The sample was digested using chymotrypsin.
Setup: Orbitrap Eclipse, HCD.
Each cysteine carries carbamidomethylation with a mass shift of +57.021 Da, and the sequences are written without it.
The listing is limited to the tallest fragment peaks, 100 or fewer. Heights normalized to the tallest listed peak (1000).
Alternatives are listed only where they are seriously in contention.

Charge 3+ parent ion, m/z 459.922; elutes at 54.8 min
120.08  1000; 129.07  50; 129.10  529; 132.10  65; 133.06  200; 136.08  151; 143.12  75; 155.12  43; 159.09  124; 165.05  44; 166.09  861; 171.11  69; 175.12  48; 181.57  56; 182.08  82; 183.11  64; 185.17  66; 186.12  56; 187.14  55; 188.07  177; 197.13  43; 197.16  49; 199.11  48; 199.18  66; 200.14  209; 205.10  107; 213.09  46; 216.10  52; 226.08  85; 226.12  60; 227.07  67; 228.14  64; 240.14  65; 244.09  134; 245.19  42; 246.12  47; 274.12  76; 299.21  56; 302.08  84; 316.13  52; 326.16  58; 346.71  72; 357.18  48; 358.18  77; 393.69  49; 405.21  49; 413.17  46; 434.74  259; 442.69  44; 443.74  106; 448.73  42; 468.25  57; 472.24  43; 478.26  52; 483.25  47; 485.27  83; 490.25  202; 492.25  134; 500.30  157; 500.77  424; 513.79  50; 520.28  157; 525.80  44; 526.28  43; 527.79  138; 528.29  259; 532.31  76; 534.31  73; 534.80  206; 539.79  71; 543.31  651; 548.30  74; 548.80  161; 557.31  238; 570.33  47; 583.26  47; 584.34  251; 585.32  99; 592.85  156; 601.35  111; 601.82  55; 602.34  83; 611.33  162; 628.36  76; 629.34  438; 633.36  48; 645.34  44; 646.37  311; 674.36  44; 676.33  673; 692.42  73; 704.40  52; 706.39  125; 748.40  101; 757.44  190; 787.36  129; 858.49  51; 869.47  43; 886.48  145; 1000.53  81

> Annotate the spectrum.
120.08 is Imm-F, 166.09 is y1, 629.34 is b6, 500.77 is b9++, 434.74 is b8-H2O++, 528.29 is b5, 557.31 is b10++, 757.44 is b7, 611.33 is b6-H2O, 548.80 is b10-NH3++, 500.30 is a5, 886.48 is b8, 492.25 is b9-NH3++, 601.35 is a6, 443.74 is b8++, 1000.53 is b9, 358.18 is b3, 548.30 is b10-H2O++, 858.49 is a8, 357.18 is ENL internal

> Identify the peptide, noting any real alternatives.
SNRGLTKENLVF (99%)